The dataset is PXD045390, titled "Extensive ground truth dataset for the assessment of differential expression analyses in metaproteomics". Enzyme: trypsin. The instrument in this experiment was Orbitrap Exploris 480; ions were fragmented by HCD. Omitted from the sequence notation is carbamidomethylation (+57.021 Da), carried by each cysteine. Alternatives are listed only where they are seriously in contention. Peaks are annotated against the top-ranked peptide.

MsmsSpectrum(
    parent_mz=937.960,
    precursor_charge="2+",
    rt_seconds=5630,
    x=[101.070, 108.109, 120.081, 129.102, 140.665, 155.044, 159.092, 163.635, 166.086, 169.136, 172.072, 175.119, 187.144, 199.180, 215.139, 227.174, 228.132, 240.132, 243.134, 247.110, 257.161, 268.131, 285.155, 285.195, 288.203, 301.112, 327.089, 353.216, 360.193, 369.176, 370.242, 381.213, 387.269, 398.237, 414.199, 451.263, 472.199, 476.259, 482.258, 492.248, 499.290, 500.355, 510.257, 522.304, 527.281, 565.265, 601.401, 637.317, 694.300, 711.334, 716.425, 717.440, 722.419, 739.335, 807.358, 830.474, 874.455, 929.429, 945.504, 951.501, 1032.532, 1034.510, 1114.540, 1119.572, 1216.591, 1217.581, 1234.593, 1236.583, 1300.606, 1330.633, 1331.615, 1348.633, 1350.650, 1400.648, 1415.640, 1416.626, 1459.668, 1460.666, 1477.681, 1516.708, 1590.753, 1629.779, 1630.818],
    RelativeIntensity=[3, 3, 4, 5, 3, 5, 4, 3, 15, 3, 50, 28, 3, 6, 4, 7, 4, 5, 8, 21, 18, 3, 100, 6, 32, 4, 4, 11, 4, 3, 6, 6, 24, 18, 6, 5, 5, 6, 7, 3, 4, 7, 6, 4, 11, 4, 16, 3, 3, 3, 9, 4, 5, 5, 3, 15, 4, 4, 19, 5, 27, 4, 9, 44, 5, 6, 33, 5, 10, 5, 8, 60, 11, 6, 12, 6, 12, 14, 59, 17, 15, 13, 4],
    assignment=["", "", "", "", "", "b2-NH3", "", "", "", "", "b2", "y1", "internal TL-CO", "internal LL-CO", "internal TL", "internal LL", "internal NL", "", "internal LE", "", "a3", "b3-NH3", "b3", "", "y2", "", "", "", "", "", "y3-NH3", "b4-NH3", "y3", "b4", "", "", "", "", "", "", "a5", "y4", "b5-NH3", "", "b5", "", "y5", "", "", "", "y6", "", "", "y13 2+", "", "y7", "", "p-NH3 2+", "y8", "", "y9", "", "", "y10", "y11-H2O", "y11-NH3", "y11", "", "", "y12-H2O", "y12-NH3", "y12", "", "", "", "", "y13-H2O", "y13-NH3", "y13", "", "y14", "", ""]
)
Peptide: GNLLENDSSDNDTLVLR (confidence 99%)
Molecular formula: C76H127N23O32
Theoretical neutral mass: 1873.9017 Da
Bonds covered: 15 of 16
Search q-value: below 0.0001
Order taken from the database: G1-N2